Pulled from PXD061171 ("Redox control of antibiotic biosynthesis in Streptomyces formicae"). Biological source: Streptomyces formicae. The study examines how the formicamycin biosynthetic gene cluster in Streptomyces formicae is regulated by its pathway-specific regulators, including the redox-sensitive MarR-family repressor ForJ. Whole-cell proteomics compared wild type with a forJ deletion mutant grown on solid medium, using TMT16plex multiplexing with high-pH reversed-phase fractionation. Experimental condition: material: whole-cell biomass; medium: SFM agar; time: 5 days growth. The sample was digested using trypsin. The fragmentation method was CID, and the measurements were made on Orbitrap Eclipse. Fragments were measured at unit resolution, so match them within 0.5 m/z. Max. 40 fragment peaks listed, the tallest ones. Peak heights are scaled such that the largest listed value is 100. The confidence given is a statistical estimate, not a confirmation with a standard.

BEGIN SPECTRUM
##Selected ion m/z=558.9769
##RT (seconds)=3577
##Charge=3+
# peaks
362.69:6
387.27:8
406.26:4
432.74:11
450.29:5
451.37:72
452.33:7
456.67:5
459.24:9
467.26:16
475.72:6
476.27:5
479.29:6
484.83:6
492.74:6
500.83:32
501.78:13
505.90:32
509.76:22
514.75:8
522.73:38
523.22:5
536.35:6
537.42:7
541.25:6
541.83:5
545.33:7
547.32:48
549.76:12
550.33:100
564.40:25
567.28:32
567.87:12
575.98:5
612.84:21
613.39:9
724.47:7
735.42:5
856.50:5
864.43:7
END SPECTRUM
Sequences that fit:
* [TMTpro]-LNAC[Carbamidomethyl]TSC[Carbamidomethyl]IK[TMTpro] (99%)
Modified residues: a TMTpro tag on the N-terminus, carbamidomethylation on C4, carbamidomethylation on C7 and a TMTpro tag on K9
Chemical formula: C58[13C]14H125N15[15N]4O21S2
Share of listed intensity explained: 35%
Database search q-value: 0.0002
Protein: Large ribosomal subunit protein bL28 (rpmB, A0A291QH45)
Species: Streptomyces formicae
Residues the ladder does not order: L1-T5
Annotated peaks:
406.26	y4++
432.74	b5++
451.37	y1
452.33	y1 iso1
467.26	b6-H2O++
476.27	b6++
547.32	b7-H2O++ or y2-NH3
564.40	y2
612.84	b8++
724.47	y3
864.43	b5